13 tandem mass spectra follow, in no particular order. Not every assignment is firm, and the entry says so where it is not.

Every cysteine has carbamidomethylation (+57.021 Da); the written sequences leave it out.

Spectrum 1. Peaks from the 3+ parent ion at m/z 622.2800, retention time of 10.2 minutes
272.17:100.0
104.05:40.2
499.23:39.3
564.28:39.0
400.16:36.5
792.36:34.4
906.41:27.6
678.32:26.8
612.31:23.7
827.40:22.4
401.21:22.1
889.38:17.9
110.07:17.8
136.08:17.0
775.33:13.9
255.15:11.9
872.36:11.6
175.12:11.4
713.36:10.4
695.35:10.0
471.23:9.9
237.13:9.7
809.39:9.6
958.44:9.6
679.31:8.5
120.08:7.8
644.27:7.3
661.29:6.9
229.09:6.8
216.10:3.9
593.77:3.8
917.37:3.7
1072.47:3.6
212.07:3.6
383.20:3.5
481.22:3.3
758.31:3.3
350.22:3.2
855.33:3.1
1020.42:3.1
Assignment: FDHVITNMNNNYEPR at M+1
Chance of being right: 0.90
Other candidates: none in contention
Calculated mass: 1862.8370 Da; Explained intensity: 93%; Order not shown by the fragments: F1-H3
Explained peaks:
ion	m/z
y1 +R	175.12
y2 +P	272.17
y3 +E	401.21
y4 +Y	564.28
y5 +N	678.32
y6 +N	792.36
y7 +N	906.41
b3 +FDH	400.16
b4 +V	499.23
b5 +I	612.31
b6 +T	713.36
b7 +N	827.40
b8 +M	958.44
b10^2 +NN	593.77
y2-NH3	255.15
y3-H2O	383.20
y5-NH3	661.29
y6-NH3	775.33
y7-NH3	889.38
y8-NH3	1020.42
b4-H2O	481.22
b6-H2O	695.35
b7-H2O	809.39
a4	471.23
internal-TN	216.10
internal-NN	229.09
internal-HV	237.13
internal-HVI	350.22
Imm-M	104.05
Imm-H	110.07
Imm-F	120.08
Imm-Y	136.08

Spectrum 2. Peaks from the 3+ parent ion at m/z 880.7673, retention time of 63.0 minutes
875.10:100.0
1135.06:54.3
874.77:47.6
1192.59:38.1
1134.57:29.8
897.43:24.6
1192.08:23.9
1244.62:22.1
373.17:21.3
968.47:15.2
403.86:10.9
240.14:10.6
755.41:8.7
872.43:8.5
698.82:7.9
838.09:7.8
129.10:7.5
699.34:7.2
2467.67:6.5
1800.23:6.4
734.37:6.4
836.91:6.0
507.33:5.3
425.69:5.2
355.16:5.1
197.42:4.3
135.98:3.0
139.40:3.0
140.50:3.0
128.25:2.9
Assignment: EKDPFEVDLSHVYLAYTEESLR
Chance of being right: 0.90
Other candidates: none in contention
Calculated mass: 2639.2755 Da; Explained intensity: 64%; Order not shown by the fragments: E1-K2, P4-V12, Y13-L14, T17-R22
Explained peaks:
ion	m/z
y6	734.37
y7 +Y	897.43
y8 +A	968.47
y10 +YL	1244.62
y19^2	1134.57
y20^2 +D	1192.08
b3 +EKD	373.17
b14^2	836.91
b15^2 +A	872.43
b2-H2O	240.14
b3-H2O	355.16
precursor-H2O^3	874.77
precursor-NH3^3	875.10

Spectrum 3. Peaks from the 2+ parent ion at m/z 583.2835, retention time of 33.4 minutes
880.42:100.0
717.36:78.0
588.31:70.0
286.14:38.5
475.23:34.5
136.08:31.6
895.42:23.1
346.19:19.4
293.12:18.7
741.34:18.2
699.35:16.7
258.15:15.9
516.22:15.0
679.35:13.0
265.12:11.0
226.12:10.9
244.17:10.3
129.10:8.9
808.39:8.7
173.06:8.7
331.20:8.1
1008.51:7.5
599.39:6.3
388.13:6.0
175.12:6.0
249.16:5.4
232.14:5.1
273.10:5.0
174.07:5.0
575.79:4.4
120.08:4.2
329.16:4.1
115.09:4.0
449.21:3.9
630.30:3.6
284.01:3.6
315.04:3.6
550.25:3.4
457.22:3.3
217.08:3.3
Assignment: N[Deamidated]GLYEIENGR
Chance of being right: 0.99
Other candidates: none in contention
Calculated mass: 1164.5411 Da; Explained intensity: 72%; Order not shown by the fragments: N1-G2
Explained peaks:
ion	m/z
y1 +R	175.12
y2 +G	232.14
y3 +N	346.19
y4 +E	475.23
y5 +I	588.31
y6 +E	717.36
y7 +Y	880.42
b2 +N[Deamidated]G	173.06
b3 +L	286.14
b4 +Y	449.21
y3-NH3	329.16
y4-H2O	457.22
y6-H2O	699.35
a3	258.15
internal-YE-CO	265.12
internal-YE	293.12
Imm-Y	136.08

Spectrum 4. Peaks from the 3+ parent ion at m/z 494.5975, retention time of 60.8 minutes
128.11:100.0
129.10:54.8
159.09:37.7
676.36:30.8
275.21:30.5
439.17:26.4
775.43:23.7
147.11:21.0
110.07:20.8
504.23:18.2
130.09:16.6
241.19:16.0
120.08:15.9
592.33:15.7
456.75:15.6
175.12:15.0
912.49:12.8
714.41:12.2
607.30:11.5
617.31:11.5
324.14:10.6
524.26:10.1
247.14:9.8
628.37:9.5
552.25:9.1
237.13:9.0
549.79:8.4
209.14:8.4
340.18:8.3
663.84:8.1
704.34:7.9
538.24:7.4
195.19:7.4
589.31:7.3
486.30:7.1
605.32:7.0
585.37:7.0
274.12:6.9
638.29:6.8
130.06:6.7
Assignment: [Acetyl]-ILDWHVANTDKK
Chance of being right: 0.99
Other candidates: none in contention
Calculated mass: 1480.7674 Da; Explained intensity: 73%; Order not shown by the fragments: N8-D10
Explained peaks:
ion	m/z
y1 +K	147.11
y2 +K	275.21
y5 +NTD	605.32
y6 +A	676.36
y7 +V	775.43
y8 +H	912.49
y8^2	456.75
y9^2 +W	549.79
y10^2 +D	607.30
y11^2 +L	663.84
y1-H2O	129.10
y1-NH3	130.09
a1	128.11
a2	241.19
internal-HV-CO	209.14
internal-HV	237.13
internal-WH	324.14
internal-DWH	439.17
internal-DWHV	538.24
internal-LDWH	552.25
Imm-H	110.07
Imm-W	159.09

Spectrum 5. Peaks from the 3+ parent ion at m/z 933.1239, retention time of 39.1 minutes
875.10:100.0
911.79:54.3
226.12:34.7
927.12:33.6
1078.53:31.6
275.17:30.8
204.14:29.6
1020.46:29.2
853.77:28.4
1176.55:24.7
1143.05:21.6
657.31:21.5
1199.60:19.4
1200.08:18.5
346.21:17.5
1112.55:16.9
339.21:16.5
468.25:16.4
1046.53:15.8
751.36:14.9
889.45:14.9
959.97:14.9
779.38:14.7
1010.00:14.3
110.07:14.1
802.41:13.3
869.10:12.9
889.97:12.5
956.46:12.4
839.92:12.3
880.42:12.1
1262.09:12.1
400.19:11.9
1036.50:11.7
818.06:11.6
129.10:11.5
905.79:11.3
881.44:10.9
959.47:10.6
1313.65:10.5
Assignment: SSPQLEHTGVFLSTHGVGM[Oxidation]NGNNAAAGK
Chance of being right: 0.90
Other candidates: none in contention
Calculated mass: 2796.3249 Da; Explained intensity: 85%; Order not shown by the fragments: P3-Q4, G9-V10, F11-T14, G18-A24, G27-K28
Explained peaks:
ion	m/z
y2 +GK	204.14
y3 +A	275.17
y4 +A	346.21
y11	1020.46
y13 +GV	1176.55
y14^2 +H	657.31
y18^2	881.44
y20^2 +GV	959.47
y21^2 +T	1010.00
y22^2 +H	1078.53
y23^2 +E	1143.05
y24^2 +L	1199.60
y26^3 +PQ	875.10
b4	400.19
b7 +LEH	779.38
b8 +T	880.42
b10 +GV	1036.50
b16^2	839.92
b17^2 +V	889.45
b25^2	1262.09
y1-H2O	129.10
y11-CH4SO	956.46
y13-CH4SO	1112.55
y22-CH4SO^2	1046.53
b15-H2O^2	802.41
precursor-CH4SO^3	911.79
precursor-H2O^3	927.12
internal-PQ	226.12
internal-PQL	339.21
internal-PQLE	468.25
Imm-H	110.07
y20^2 13C	959.97

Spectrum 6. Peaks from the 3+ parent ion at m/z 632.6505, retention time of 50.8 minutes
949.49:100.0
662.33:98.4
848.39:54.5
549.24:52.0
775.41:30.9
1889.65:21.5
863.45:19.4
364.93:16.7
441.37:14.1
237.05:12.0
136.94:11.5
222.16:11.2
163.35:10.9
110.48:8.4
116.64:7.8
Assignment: KM[Oxidation]EDLTNVSSLLNMER
Chance of being right: 0.90
Other candidates: none in contention
Calculated mass: 1894.9128 Da; Explained intensity: 72%; Order not shown by the fragments: K1-N7, N13-R16
Explained peaks:
ion	m/z
y4	549.24
y5 +L	662.33
y6 +L	775.41
y8 +SS	949.49
b7	848.39

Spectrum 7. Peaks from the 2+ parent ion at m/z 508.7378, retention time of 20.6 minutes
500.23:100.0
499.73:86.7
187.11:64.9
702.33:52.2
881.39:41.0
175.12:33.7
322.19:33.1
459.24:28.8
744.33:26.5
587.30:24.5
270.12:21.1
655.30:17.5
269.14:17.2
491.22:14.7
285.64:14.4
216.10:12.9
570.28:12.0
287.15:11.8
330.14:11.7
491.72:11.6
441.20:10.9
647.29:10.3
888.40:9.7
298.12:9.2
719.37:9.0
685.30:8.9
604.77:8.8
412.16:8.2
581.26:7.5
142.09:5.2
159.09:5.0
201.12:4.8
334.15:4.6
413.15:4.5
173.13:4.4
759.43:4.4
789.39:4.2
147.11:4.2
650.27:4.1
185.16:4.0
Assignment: QWDQHFR
Chance of being right: 0.99
Other candidates: none in contention
Calculated mass: 1015.4624 Da; Explained intensity: 58%; Order not shown by the fragments: none
Explained peaks:
ion	m/z
y1 +R	175.12
y2 +F	322.19
y3 +H	459.24
y4 +Q	587.30
y5 +D	702.33
y6 +W	888.40
y4-NH3	570.28
y4-NH3^2	285.64
y5-NH3	685.30
b2-NH3	298.12
b3-H2O	412.16
b3-NH3	413.15
a2	287.15
precursor-H2O^2	499.73
precursor-NH3^2	500.23
Imm-W	159.09

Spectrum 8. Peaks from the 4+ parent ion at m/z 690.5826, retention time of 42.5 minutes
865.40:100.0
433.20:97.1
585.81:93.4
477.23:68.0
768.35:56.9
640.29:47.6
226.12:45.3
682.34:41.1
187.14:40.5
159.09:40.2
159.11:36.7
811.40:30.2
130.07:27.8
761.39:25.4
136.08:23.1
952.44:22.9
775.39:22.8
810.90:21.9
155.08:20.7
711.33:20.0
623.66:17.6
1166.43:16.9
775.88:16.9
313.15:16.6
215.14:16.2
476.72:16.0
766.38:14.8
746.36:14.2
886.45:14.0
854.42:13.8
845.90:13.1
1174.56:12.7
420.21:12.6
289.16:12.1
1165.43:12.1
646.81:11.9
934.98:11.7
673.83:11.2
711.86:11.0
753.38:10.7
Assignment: SVPQSGPTVRPQEDAWASPGAYGMGGR at M+1
Chance of being right: 0.90
Other candidates: none in contention
Calculated mass: 2757.2929 Da; Explained intensity: 58%; Order not shown by the fragments: S1-A15, W16-A17, G25-R27
Explained peaks:
ion	m/z
y3 +GGR	289.16
y4 +M	420.21
y5 +G	477.23
y6 +Y	640.29
y7 +A	711.33
y8 +G	768.35
y9 +P	865.40
y9^2	433.20
y10 +S	952.44
y10^2	476.72
b15^2	775.39
b15-H2O^2	766.38
a2	159.11
internal-GP	155.08
internal-PQ	226.12
internal-PQS	313.15
Imm-Y	136.08
Imm-W	159.09

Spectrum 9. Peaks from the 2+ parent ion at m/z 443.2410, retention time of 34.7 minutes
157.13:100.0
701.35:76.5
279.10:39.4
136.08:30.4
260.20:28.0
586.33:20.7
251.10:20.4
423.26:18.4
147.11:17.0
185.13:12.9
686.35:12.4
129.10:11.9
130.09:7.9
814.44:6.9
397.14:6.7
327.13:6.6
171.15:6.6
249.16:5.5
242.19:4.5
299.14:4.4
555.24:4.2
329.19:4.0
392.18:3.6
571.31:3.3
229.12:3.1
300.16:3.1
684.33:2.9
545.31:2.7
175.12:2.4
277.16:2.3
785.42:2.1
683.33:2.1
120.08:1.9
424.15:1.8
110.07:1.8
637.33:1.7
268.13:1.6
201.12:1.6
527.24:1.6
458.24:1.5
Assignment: AIDYYLK
Chance of being right: 0.99
Other candidates: none in contention
Calculated mass: 884.4644 Da; Explained intensity: 89%; Order not shown by the fragments: none
Explained peaks:
ion	m/z
y1 +K	147.11
y2 +L	260.20
y3 +Y	423.26
y4 +Y	586.33
y5 +D	701.35
y6 +I	814.44
b2 +AI	185.13
b3 +D	300.16
y1-H2O	129.10
y1-NH3	130.09
y2-H2O	242.19
y5-NH3	684.33
a2	157.13
internal-ID-CO	201.12
internal-ID	229.12
internal-YL-CO	249.16
internal-DY-CO	251.10
internal-YL	277.16
internal-DY	279.10
internal-YY-CO	299.14
internal-YY	327.13
internal-IDY	392.18
internal-IDYY	555.24
Imm-Y	136.08

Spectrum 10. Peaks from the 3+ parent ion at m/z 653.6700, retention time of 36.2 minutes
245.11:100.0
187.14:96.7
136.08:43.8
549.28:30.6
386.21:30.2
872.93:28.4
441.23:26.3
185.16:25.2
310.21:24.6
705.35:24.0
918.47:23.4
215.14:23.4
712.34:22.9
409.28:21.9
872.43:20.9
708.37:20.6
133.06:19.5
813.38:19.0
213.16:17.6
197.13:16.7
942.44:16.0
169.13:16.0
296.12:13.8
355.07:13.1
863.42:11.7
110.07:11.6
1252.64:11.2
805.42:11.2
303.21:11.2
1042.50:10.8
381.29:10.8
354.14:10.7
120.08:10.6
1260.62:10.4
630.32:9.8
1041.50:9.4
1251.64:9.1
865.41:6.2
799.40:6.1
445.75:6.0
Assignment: IVETHQPIVETYYGPGR
Chance of being right: 0.90
Other candidates: none in contention
Calculated mass: 1957.9898 Da; Explained intensity: 38%; Order not shown by the fragments: I1-V2, E3-Q6, G14-R17
Explained peaks:
ion	m/z
y4	386.21
y5 +Y	549.28
y6 +Y	712.34
y7 +T	813.38
y8 +E	942.44
y9 +V	1041.50
y11 +PI	1251.64
b2 +IV	213.16
b6	708.37
b7 +P	805.42
y15-NH3^2	865.41
a2	185.16
internal-PIV	310.21
Imm-H	110.07
Imm-Y	136.08
y9 13C	1042.50
y11 13C	1252.64

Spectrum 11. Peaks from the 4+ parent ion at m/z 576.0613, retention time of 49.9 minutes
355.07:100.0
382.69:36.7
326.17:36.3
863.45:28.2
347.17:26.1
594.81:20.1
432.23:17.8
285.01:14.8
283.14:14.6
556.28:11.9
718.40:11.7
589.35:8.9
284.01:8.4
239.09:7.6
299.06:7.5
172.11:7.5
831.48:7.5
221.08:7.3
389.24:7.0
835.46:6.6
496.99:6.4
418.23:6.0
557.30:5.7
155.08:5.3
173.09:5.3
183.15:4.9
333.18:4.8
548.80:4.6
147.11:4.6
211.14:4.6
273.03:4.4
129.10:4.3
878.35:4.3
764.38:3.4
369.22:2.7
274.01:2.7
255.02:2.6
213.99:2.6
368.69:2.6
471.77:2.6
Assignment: RAVGGDHAVPLDPGQLETVLEK
Chance of being right: 0.90
Other candidates: none in contention
Calculated mass: 2300.2125 Da; Explained intensity: 56%; Order not shown by the fragments: R1-D6, P10-D12, P13-Q15, T18-V19, L20-E21
Explained peaks:
ion	m/z
y1 +K	147.11
y3 +LE	389.24
y5 +TV	589.35
y6 +E	718.40
y7 +L	831.48
b6	556.28
b7^2 +H	347.17
b8 +A	764.38
b8^2	382.69
b9 +V	863.45
b9^2	432.23
b12^2 +PLD	594.81
y1-H2O	129.10
y10-NH3^2	548.80
a9	835.46
internal-PG	155.08
internal-PL-CO	183.15
internal-PL	211.14
internal-PGQ	283.14
internal-PLD	326.17

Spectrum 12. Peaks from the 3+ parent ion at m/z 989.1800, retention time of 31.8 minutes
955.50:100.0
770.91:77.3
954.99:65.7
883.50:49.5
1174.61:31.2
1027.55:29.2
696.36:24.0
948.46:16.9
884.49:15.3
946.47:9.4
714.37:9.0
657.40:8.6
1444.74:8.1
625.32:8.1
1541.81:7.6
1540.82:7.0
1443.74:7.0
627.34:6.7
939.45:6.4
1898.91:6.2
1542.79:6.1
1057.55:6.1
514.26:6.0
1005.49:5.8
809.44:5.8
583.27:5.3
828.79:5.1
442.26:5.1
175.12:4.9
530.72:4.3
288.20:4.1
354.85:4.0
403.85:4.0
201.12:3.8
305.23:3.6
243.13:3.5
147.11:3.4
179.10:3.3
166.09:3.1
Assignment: ALEEALSIQTPPSSPPTAFGSPEGAGALLR at M+1
Chance of being right: 0.65
Other candidates: ALEEALSIQ[Deamidated]TPPSSPPTAFGSPEGAGALLR (0.25)
Explained peaks for the leading candidate:
ion	m/z
y1 +R	175.12
y2 +L	288.20
y7	657.40
y9 +PE	883.50
y9^2	442.26
y11 +GS	1027.55
y12 +F	1174.61
y15 +PTA	1443.74
y16 +P	1540.82
y16^2	770.91
y20^2	954.99
b5	514.26
b6 +L	627.34
b7 +S	714.37
b9 +IQ	955.50
y20-NH3^2	946.47
b7-H2O	696.36
b8-H2O	809.44
internal-LS	201.12
internal-LE	243.13
y15 13C	1444.74
y16 13C	1541.81

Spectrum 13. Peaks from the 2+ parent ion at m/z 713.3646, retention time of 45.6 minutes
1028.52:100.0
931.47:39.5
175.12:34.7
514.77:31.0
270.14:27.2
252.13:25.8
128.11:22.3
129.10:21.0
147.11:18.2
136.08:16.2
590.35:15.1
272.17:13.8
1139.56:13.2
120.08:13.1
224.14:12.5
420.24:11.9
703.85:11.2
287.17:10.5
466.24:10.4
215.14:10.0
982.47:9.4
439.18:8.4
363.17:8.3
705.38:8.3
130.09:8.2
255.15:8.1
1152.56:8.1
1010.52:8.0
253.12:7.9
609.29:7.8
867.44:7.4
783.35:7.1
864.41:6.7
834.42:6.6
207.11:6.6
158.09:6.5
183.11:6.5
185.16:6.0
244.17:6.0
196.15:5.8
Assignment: [Acetyl]-LNQPPEDGISSVK
Chance of being right: 0.99
Other candidates: none in contention
Calculated mass: 1424.7147 Da; Explained intensity: 65%; Order not shown by the fragments: L1-N2, G8-I9, S10-V12
Explained peaks:
ion	m/z
y1 +K	147.11
y4 +SSV	420.24
y6 +GI	590.35
y7 +D	705.38
y8 +E	834.42
y9 +P	931.47
y9^2	466.24
y10 +P	1028.52
y10^2	514.77
b2 +[Acetyl]-LN	270.14
y1-H2O	129.10
y1-NH3	130.09
y10-H2O	1010.52
y11-NH3	1139.56
b2-H2O	252.13
b2-NH3	253.12
a1	128.11
internal-PPED	439.18
internal-PPEDGI	609.29

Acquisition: Biological source: Homo sapiens. The peptides come from proteins digested with trypsin. The peptide ions were fragmented by HCD.